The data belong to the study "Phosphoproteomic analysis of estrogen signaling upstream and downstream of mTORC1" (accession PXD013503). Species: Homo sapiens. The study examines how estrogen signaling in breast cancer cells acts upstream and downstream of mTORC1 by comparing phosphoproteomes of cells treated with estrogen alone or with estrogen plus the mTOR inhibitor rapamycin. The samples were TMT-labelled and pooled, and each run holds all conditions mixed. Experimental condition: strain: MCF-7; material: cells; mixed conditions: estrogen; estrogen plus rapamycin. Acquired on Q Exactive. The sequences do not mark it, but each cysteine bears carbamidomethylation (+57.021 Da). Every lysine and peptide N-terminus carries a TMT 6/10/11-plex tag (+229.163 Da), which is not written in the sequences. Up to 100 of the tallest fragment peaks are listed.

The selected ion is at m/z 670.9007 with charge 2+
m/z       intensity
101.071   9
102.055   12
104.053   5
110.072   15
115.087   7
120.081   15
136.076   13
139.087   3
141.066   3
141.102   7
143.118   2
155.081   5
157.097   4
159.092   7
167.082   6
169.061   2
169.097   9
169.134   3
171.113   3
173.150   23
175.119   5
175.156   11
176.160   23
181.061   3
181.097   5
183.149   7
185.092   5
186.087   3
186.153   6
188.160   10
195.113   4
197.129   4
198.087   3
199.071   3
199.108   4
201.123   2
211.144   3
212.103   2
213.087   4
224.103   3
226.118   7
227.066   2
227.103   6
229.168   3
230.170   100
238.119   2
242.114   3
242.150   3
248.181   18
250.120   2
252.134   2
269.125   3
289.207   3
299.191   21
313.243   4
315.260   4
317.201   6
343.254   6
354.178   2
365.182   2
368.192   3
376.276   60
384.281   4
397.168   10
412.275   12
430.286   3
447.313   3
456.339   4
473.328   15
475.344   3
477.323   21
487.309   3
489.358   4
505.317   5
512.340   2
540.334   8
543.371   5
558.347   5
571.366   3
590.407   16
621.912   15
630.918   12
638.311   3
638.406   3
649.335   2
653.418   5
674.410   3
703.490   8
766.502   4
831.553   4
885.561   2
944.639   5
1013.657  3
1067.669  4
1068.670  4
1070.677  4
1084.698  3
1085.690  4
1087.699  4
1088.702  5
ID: S(+79.97)LQLLTK, low; or S(+79.97)LQLITK, low
I/L variants: identical fragment masses.
Neutral mass: 1339.787 Da
Assignments for the leading candidate: imm(Q) at 101.071; whole tag at 230.170; y1 at 376.276; b1 at 397.168; b2-H3PO4 at 412.275; y2 at 477.323; b3-H3PO4 at 540.334; y3 at 590.407; prec-H3PO4++ at 621.912; b3 at 638.311; b4-H3PO4 at 653.418; y4 at 703.490; b5-H3PO4 at 766.502; y5 at 831.553; y6 at 944.639